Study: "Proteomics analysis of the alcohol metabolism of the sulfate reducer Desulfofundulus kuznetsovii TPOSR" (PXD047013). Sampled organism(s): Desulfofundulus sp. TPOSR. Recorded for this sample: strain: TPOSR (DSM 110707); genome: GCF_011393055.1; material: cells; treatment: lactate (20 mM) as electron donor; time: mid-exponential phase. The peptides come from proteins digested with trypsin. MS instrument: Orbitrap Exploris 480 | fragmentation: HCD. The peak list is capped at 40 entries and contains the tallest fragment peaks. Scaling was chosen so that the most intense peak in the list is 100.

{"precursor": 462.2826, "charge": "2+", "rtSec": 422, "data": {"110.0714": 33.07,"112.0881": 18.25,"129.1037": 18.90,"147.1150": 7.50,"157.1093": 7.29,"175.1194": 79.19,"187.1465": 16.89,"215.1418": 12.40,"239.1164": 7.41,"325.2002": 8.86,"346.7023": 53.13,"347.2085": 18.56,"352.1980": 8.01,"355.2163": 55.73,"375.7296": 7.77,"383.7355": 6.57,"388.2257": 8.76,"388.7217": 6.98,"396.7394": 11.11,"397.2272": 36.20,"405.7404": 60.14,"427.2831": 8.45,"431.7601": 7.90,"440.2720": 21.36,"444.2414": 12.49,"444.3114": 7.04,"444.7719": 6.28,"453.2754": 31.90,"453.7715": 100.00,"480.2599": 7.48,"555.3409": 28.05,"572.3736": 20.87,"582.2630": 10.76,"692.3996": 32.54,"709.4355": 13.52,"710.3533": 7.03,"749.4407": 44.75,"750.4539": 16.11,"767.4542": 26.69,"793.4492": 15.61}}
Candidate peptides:
- ITHQLRR 0.95
Elemental formula: C39H70N16O10
Calculated monoisotopic mass: 922.5461 Da
Precursor mass error: +4.9 ppm
Intensity explained: 79%
Backbone bonds with an ion: 5 of 6
Neutral mass: 922.551 Da
Residues whose order the peaks leave open: L5-R6
Assigned peaks: 110.0714 -> immonium H; 112.0881 -> immonium R-NH3; 157.1093 -> y1-H2O; 175.1194 -> y1; 187.1465 -> a2; 215.1418 -> b2; 239.1164 -> int TH; 346.7023 -> y5-NH3^2+; 352.1980 -> b3; 355.2163 -> y5^2+; 396.7394 -> y6-H2O^2+; 397.2272 -> y6-NH3^2+; 405.7404 -> y6^2+; 427.2831 -> y3-NH3; 444.3114 -> y3; 453.2754 -> parent-H2O^2+; 453.7715 -> parent-NH3^2+; 480.2599 -> b4; 555.3409 -> y4-NH3; 572.3736 -> y4; 692.3996 -> y5-NH3; 709.4355 -> y5; 749.4407 -> b6; 793.4492 -> y6-NH3